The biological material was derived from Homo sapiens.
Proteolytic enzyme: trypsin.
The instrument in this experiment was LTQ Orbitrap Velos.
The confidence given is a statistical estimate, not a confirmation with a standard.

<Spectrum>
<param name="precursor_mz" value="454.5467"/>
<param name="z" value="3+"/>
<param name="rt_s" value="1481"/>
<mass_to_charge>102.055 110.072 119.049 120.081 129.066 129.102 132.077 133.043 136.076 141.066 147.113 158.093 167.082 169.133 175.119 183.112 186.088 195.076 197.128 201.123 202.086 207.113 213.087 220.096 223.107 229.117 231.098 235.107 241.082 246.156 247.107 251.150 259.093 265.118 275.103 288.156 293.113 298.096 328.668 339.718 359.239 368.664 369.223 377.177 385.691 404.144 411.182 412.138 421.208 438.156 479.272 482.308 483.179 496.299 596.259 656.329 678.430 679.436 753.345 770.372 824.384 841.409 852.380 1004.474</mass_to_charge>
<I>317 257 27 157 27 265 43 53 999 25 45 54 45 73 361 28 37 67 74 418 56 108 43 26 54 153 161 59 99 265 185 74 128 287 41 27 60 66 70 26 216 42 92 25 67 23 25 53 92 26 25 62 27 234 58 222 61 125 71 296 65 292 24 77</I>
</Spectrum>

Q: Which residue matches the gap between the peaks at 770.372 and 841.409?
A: Spacing 71.037 -> alanine (A), residue mass 71.037.

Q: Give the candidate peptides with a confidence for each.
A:
  VEEYANC(+57.02)HLAR	high

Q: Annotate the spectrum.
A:
- imm Y, 136.076
- a2, 201.123
- y1, 175.119
- imm E, 102.055
- y6, 770.372
- y7, 841.409
- int(EY-28), 265.118
- y2, 246.156
- imm H, 110.072
- y4, 496.299
- y5, 656.329
- y3, 359.239
- int(EE-28), 231.098
- b2, 229.117
- int(EE), 259.093
- int(YA-28), 207.113
- int(EE-18), 241.082
- y7(2+), 421.208
- y8, 1004.474
- int(HL), 251.150
- y6-17, 753.345
- y5(2+), 328.668
- y6(2+), 385.691
- int(C(+57.02)H), 298.096
- y7-17, 824.384
- int(EY), 293.113
- int(YA), 235.107
- y1-17, 158.093
- int(NC(+57.02)H), 412.138
- imm C(cam), 133.043
- int(EY-18), 275.103
- int(AN), 186.088
- int(ANC(+57.02)H), 483.179
- y6-17(2+), 377.177
- int(C(+57.02)HL), 411.182
- y4-17, 479.272

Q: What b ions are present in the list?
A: b2.